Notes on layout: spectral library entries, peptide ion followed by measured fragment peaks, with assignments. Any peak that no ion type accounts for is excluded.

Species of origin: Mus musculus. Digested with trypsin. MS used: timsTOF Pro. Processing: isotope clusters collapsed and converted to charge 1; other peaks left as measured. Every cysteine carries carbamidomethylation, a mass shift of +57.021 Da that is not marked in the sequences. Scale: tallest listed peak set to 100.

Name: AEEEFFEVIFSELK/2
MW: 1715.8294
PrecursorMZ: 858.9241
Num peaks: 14
260.196 21 y2
330.135 7 b3
476.271 20 y4
553.223 17 internal-EEFF
623.336 100 y5
736.419 44 y6
753.310 46 b6
817.468 22 y7-H2O
835.497 27 y7
882.341 8 b7
964.533 86 y8
1111.584 41 y9
1258.652 10 y10
1387.691 13 y11
Chance of being right: 99%